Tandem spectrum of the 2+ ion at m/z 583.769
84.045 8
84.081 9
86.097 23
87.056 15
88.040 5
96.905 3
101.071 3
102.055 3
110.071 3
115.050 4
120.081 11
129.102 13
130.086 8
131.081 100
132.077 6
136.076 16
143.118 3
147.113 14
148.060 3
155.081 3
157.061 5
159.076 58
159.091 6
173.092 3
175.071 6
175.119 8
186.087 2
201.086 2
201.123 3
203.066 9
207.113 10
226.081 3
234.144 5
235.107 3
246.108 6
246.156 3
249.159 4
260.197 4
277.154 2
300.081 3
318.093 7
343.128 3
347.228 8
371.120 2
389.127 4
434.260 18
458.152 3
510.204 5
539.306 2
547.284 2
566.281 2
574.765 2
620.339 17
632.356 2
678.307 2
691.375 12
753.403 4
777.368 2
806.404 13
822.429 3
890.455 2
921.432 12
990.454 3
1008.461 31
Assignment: SASDDAWSSLK (high, 99%)
Explained intensity: 72%
Bonds covered: 9 of 10
Observed mass: 1165.523 Da
Order not fixed by the main ion series: S1-A2
Assignments: y1 at 147.113; y2 at 260.197; y3 at 347.228; y4 at 434.260; y5 at 620.339; y6 at 691.375; y7 at 806.404; y8 at 921.432; y9 at 1008.461; b2 at 159.076; b3 at 246.108; y1-H2O at 129.102; y1-NH3 at 130.086; y9-H2O at 990.454; b4-H2O at 343.128; b5-H2O at 458.152; a2 at 131.081; prec-H2O++ at 574.765; internal SS-H2O at 157.061; internal SS at 175.071; internal SL at 201.123; internal SD at 203.066; internal SDD-H2O at 300.081; internal SDD at 318.093; internal ASDD at 389.127; imm K-NH3 at 84.081; imm L/I at 86.097; imm D at 88.040; imm W at 159.091

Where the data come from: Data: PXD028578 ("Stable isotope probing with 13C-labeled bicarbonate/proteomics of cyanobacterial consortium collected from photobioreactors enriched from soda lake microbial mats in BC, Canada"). Source organism: Phormidium sp. OSCR. Recorded for this sample: material: cell pellet; treatment: 13C-bicarbonate (2% 13C); setting: stirred photobioreactor, 16:8 h light:dark. The digest was prepared with trypsin. Spectra from Q Exactive, fragmentation method HCD.